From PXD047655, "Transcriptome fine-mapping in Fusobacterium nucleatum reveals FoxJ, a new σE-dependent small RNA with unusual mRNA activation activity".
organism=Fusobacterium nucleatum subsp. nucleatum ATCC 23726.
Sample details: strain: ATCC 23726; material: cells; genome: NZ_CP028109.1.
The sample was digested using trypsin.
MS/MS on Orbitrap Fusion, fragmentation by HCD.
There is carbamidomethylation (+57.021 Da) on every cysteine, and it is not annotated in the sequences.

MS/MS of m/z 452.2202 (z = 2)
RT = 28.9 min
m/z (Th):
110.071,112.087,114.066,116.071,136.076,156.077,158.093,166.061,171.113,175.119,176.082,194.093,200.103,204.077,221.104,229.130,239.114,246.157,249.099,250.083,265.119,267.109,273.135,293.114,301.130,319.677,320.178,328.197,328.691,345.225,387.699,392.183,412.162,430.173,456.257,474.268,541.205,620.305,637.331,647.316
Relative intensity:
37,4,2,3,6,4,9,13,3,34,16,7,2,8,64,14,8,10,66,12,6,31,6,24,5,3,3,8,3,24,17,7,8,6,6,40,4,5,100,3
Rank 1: EHYEVAR
P(correct): 0.99
Chemical formula: C39H58N12O13
Calculated monoisotopic mass: 902.4246 Da
Error: +1.3 ppm
Matched intensity: 77%
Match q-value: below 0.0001
From protein: ATP synthase subunit beta (atpD, Q8RGE2)
Residues: 353-359
Taxon: Fusobacterium nucleatum
Precursor neutral mass: 902.426 Da
Stretches of unproven order: none
Fragment matches: 175.119: y1 +R, 246.157: y2 +A, 345.225: y3 +V, 474.268: y4 +E, 637.331: y5 +Y, 387.699: y6(2+) +H, 267.109: b2 +EH, 430.173: b3 +Y, 158.093: y1-17, 229.130: y2-17, 328.197: y3-17, 456.257: y4-18, 620.305: y5-17, 249.099: b2-18, 412.162: b3-18, 541.205: b4-18, 239.114: a2, 171.113: int. VA, 265.119: int. YE-28, 273.135: int. HY-28, 293.114: int. YE, 301.130: int. HY, 392.183: int. YEV, 110.071: imm(H), 112.087: imm(R-17), 136.076: imm(Y)